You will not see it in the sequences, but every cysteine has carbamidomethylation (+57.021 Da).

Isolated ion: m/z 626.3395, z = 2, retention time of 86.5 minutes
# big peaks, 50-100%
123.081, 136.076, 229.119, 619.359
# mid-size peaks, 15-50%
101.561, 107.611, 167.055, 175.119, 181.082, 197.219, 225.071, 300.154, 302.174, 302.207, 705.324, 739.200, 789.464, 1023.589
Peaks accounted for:
y1: 175.119
y5: 619.359
y7: 789.464
b2: 229.119
b3: 300.154
Imm-Y: 136.076
Leading candidate: LDAYGLFLPSR
Assignment confidence: very high
Modified residues: none | Theoretical neutral mass: 1250.6659 Da | Precursor error: -1.2 ppm | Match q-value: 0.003 | Protein match: ENTH domain-containing protein (PTTT1_LOCUS24079, A0A8J9S9L4) | Neutral mass: 1250.664 Da | Stretches of unproven order: L1-D2, G5-L6, F7-S10

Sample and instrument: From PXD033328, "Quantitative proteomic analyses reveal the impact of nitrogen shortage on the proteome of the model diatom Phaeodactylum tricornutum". This one is from Phaeodactylum tricornutum. Sample conditions: strain: Pt1 CCMP2561; material: cells; time: 7 days. The protein sample was treated with trypsin for digestion. Tandem mass spectra were obtained on Q Exactive HF by means of HCD fragmentation.